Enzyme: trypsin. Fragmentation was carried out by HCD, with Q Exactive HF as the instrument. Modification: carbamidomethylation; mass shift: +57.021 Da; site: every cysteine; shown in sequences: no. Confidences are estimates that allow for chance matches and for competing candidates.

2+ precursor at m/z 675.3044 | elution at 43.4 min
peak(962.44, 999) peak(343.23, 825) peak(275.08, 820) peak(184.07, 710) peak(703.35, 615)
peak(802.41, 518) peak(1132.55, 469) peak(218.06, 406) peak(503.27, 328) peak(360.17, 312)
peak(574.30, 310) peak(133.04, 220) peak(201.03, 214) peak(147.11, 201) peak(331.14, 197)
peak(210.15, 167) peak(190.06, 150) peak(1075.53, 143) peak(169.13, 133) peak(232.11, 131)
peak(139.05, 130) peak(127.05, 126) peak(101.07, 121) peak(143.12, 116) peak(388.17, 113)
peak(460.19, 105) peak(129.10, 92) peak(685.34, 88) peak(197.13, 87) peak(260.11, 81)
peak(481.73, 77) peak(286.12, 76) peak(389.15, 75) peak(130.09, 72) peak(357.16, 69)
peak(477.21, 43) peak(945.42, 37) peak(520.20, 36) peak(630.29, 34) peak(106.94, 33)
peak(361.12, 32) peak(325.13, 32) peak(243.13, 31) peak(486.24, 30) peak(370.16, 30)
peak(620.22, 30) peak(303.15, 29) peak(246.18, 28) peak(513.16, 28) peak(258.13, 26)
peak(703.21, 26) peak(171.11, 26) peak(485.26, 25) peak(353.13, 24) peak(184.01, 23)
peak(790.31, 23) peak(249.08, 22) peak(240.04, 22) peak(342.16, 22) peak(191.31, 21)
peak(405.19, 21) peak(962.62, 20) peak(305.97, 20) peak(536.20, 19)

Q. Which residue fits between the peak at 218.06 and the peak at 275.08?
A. The observed gap, 57.02, agrees with the residue mass of glycine (G), 57.02.

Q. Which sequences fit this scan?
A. GCGLCVEACPVK
Est. probability: 99%

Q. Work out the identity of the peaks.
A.
147.11	y1+
246.18	y2+
343.23	y3+
503.27	y4+
574.30	y5+
703.35	y6+
802.41	y7+
962.44	y8+
481.73	y8++
1075.53	y9+
1132.55	y10+
218.06	b2+
275.08	b3+
388.17	b4+
129.10	y1-H2O+
130.09	y1-NH3+
485.26	y4-H2O+
486.24	y4-NH3+
685.34	y6-H2O+
945.42	y8-NH3+
370.16	b4-H2O+
190.06	a2+
360.17	a4+
143.12	int. GL-CO
169.13	int. PV-CO
171.11	int. GL
197.13	int. PV
232.11	int. CV-CO
260.11	int. CV
331.14	int. CGL
357.16	int. CPV
361.12	int. EAC
389.15	int. CVE
460.19	int. CVEA
133.04	imm(C(cam))

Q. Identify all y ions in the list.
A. y1, y2, y3, y4, y5, y6, y7, y8, y9 and y10.

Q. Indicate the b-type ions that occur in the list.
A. b2, b3 and b4.

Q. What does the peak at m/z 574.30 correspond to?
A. m/z 574.30: y5+, the last 5 residues (ACPVK), charge 1+.